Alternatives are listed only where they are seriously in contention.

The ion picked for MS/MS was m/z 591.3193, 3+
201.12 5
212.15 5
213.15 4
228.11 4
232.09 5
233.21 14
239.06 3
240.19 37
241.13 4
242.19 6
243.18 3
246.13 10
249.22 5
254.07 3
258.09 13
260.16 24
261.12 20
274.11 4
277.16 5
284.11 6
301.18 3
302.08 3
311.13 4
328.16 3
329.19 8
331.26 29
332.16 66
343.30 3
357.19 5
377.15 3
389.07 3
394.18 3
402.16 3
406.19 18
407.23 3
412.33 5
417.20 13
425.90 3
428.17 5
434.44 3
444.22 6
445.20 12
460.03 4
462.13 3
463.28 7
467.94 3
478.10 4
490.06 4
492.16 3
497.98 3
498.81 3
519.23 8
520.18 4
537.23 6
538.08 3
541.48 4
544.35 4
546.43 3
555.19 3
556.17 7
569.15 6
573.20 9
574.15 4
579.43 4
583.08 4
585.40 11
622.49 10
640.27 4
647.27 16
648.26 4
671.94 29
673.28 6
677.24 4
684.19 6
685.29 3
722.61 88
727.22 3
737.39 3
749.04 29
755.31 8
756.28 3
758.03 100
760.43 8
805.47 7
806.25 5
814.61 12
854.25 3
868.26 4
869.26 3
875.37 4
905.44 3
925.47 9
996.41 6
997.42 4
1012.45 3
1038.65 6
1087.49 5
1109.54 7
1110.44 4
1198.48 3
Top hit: GSLATVRPDDLGAIC[Carbamidomethyl]VK - confident
PTMs: carbamidomethylation on C15
Molecular formula: C75H130N22O25S
Calculated monoisotopic mass: 1770.9298 Da
Cleavages seen: 12 of 16
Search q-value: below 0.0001
Protein's organism: Bacillus subtilis
Order taken from the database: G1-S2, P8-D9, G12-A13, V16-K17
Assignments:
228.11  y2-H2O
240.19  b3-H2O
246.13  y2
258.09  b3
260.16  y4^2
311.13  b4-H2O
329.19  b4
406.19  y3
407.23  y3 isotope
519.23  y4
520.18  y4 isotope
573.20  y5-NH3
574.15  y5-NH3 isotope
585.40  precursor-H2O^3
622.49  y11^2
647.27  y6
648.26  y6 isotope
671.94  y12^2
722.61  y13^2
749.04  y14-H2O^2
758.03  y14^2
760.43  y7
814.61  y15^2
875.37  y8
1012.45  b10
1087.49  y10

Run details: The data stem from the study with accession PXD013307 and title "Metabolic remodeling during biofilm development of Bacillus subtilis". Sample source (organism): Bacillus subtilis subsp. subtilis NCIB 3610 = ATCC 6051 = DSM 10. Sample conditions: strain: NCIB 3610; material: pellicle biofilm cells; time: 28 h. Protease: trypsin. Fragmentation technique: HCD. Fragment tolerance: 0.5 m/z.